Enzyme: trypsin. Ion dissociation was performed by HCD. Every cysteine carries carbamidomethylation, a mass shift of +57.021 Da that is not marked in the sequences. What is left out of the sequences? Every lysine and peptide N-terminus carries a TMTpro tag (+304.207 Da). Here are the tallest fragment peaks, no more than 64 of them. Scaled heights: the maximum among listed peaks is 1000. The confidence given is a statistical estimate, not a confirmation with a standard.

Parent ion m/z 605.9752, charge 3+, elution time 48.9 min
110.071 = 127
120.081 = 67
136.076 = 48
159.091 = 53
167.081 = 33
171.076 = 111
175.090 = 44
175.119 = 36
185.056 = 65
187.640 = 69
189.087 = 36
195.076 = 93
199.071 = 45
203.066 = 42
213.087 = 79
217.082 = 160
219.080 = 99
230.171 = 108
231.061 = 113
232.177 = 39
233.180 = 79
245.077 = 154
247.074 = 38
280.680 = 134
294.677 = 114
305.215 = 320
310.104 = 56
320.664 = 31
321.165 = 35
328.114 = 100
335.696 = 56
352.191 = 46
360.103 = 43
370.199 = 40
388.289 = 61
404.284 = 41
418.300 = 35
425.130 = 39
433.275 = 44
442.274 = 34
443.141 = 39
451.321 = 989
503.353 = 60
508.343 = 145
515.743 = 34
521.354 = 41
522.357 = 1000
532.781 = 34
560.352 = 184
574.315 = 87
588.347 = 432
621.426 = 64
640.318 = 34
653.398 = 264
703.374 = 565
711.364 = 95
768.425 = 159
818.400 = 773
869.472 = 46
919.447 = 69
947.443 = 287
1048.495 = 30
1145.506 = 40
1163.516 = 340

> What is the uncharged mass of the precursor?
1814.904 Da; that is (m/z − 1.00728) times 3.

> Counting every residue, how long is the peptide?
It contains 10 residues.

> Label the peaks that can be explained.
ion	m/z
y1 +K	451.321
y2 +A	522.357
y3 +M	653.398
y4 +D	768.425
y5 +T	869.472
b2 +PW	588.347
b3 +D	703.374
b4 +D	818.400
b5 +E	947.443
b6 +T	1048.495
b7 +D	1163.516
b7-H2O	1145.506
a2	560.352
a5	919.447
TD-CO internal	189.087
TD-H2O internal	199.071
DD-CO internal	203.066
TD internal	217.082
DM-CO internal	219.080
DD internal	231.061
DE internal	245.077
DM internal	247.074
DDE internal	360.103
imm(W)	159.091
whole tag	305.215

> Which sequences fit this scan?
PWDDETDMAK
Chance of being right: 0.99